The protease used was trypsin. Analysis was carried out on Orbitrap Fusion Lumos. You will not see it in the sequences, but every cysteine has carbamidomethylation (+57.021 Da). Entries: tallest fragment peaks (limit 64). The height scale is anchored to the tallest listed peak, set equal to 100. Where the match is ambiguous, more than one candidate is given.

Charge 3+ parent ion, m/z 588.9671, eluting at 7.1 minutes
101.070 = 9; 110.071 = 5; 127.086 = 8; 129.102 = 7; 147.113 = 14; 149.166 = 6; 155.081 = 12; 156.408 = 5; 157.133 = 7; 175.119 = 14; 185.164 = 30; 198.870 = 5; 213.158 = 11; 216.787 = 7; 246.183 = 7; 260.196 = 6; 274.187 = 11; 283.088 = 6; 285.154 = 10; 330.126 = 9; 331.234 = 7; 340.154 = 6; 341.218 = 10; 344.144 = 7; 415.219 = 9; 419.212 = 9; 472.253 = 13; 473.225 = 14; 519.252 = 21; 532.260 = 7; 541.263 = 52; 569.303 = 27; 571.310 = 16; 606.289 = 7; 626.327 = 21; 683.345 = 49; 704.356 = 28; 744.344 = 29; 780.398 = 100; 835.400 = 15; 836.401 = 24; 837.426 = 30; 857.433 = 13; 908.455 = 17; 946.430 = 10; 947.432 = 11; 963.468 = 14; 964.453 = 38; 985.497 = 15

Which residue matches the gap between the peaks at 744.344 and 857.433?
The step is 113.089; leucine or isoleucine (L/I) has residue mass 113.084 and matches it.

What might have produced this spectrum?
1. GKGDGSELLAGPGGPPAER (0.99)

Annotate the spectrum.
ion	m/z
y_8	780.398
y_7	683.345
y_9	837.426
b_8	744.344
y_15^2	704.356
y_5	569.303
y_6	626.327
y_10	908.455
b_11	985.497
y_1	175.119
b_9	857.433
y_4	472.253
internal GP	155.081
y_5^2	285.154
y_9^2	419.212
internal GP-CO	127.086

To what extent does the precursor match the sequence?
Calculation gives m/z 588.9674, hence an error of -0.4 ppm.